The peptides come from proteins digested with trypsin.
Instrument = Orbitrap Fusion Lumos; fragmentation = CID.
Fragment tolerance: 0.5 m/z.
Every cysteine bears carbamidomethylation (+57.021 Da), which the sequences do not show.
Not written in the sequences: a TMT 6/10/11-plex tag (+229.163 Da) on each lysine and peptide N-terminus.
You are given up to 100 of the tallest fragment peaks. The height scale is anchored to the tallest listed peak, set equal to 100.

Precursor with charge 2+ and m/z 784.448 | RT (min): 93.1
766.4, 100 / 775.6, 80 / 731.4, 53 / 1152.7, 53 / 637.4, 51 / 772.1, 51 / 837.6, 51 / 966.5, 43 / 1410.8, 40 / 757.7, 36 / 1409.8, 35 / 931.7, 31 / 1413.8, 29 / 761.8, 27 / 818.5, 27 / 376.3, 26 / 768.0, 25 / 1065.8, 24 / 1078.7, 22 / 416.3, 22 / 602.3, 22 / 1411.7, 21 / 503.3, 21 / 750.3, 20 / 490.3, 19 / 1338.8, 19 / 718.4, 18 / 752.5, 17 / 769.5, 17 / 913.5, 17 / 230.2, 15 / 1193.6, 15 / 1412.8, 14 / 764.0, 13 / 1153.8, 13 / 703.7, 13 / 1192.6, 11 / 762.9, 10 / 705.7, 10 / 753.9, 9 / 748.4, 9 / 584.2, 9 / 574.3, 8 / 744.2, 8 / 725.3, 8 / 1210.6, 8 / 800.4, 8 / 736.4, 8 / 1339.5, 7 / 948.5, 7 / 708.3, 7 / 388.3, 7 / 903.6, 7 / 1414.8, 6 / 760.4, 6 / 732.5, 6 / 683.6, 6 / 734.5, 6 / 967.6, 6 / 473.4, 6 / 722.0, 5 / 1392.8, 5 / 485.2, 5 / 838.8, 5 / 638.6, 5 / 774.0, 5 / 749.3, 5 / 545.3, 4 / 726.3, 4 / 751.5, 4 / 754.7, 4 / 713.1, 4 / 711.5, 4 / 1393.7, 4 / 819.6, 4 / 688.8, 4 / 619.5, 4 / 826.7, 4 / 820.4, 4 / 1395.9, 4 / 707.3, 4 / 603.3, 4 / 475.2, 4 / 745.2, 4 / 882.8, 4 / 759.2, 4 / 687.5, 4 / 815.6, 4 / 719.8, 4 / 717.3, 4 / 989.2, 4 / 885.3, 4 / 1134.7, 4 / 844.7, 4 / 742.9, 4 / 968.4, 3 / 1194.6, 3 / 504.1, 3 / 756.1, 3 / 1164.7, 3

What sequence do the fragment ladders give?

With a charge of 2+, the precursor at m/z 784.448 amounts to 1566.881 Da as a neutral molecule.

From a start of water plus a proton (19.018), the y ions read from the C-terminal end:
y1 376.3: +357.3 = K(+229.16)
y2 490.3: +114.0 = N
y3 637.4: +147.1 = F
y4 750.3: +112.9 = L/I
y5 837.6: +87.3 = S
y6 966.5: +128.9 = E
y7 1065.8: +99.3 = V
y8 1152.7: +86.9 = S
Going from the last y ion to the whole peptide (MH+): 415.2 = W with the terminal +229.16

b series, read from the N-terminus, beginning at a proton (1.007):
b1 416.3: +415.3 = W with the terminal +229.16
b2 503.3: +87.0 = S
b3 602.3: +99.0 = V
b4 731.4: +129.1 = E
b5 818.5: +87.1 = S
b6 931.7: +113.2 = L/I
b7 1078.7: +147.0 = F
b8 1192.6: +113.9 = N
Gap from the last b ion to MH+ - H2O: 357.3 = K(+229.16)

Assigned peptide WSVESIFNK, theoretical mass 1566.881 Da. Telling L from I takes more than these masses.

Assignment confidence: high, 99%
Annotated peaks: y1 (376.3), a1 (388.3), b1 (416.3), y2-NH3 (473.4), a2 (475.2), b2-H2O (485.2), y2 (490.3), b2 (503.3), b2 13C (504.1), a3 (574.3), b3-H2O (584.2), b3 (602.3), b3 13C (603.3), y3 (637.4), y3 13C (638.6), b4 (731.4), b4 13C (732.5), y4 (750.3), y4 13C (751.5), precursor-H2O++ (775.6), b5-H2O (800.4), b5 (818.5), y5 (837.6), y5 13C (838.8), b6-H2O (913.5), b6 (931.7), y6-H2O (948.5), y6 (966.5), y6 13C (967.6), y7 (1065.8), b7 (1078.7), y8-H2O (1134.7), y8 (1152.7), y8 13C (1153.8), b8 (1192.6)